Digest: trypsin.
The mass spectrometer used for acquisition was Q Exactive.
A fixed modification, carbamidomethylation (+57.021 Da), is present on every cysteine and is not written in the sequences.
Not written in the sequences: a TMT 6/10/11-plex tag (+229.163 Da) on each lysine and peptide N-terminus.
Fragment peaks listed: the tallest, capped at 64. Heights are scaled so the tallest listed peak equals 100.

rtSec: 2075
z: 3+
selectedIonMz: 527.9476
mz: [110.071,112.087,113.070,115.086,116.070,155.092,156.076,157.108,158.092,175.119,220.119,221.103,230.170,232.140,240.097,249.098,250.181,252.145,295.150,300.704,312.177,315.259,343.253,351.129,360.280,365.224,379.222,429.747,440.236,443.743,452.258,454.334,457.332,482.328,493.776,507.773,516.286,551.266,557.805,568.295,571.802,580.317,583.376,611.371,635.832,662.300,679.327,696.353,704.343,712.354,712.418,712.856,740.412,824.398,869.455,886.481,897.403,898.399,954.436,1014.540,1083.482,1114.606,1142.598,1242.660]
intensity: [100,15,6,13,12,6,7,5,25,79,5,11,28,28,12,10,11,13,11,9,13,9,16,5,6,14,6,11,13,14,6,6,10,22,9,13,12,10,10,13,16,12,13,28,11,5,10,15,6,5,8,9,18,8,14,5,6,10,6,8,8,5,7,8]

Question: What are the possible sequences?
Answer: LREEEQQQHR (near certain, 99%)

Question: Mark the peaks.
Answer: 110.071 is imm H | 175.119 is y1 | 230.170 is tag ion | 611.371 is b3-NH3 | 158.092 is y1-NH3 | 482.328 is b2-NH3 | 740.412 is b4-NH3 | 571.802 is b7++ | 343.253 is b1 | 112.087 is imm R-NH3 | 696.353 is y5 | 443.743 is b5++ | 869.455 is b5-NH3 | 568.295 is y4 | 312.177 is y2 | 507.773 is b6++ | 440.236 is y3 | 635.832 is b8++ | 295.150 is y2-NH3 | 250.181 is b2++ | 551.266 is y4-NH3 | 679.327 is y5-NH3 | 315.259 is a1 | 1014.540 is b6 | 1083.482 is y8 | 1142.598 is b7 | 379.222 is b4++ | 954.436 is y7 | 157.108 is y1-H2O | 886.481 is b5 | 1114.606 is a7